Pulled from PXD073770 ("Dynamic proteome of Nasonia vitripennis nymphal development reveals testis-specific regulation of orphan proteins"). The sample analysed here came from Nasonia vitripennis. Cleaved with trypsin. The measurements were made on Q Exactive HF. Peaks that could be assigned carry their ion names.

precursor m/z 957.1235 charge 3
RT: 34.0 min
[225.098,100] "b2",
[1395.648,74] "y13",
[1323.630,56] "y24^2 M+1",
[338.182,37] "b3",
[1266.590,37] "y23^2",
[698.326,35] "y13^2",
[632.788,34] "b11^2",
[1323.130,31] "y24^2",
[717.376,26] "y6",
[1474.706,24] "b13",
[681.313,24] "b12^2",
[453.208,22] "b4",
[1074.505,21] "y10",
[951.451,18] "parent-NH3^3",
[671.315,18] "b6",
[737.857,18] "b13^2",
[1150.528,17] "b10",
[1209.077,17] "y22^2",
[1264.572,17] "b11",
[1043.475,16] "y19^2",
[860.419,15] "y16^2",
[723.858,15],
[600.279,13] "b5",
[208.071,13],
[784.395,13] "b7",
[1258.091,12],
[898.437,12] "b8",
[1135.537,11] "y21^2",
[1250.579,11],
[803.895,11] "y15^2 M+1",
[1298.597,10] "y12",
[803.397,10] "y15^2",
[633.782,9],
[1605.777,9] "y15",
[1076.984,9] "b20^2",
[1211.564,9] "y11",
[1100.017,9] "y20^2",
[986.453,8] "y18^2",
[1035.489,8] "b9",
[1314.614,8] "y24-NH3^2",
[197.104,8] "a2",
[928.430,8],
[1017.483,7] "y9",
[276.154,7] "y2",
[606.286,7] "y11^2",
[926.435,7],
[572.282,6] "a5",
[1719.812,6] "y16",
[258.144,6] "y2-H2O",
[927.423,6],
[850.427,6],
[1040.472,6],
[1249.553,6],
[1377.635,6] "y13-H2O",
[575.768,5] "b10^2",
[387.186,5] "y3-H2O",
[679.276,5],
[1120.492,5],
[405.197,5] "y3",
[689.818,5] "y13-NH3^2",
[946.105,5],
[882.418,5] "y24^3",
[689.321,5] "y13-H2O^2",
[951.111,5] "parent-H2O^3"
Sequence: SHIDFAINHDNPLPSHGGNEPSKEEK
Confidence in the match: 99%
Theoretical neutral mass: 2868.3427 Da
Matched intensity: 89%
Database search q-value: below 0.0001
Protein: Acetyl-CoA hydrolase (A0A7M7QU47)
Protein's organism: Nasonia vitripennis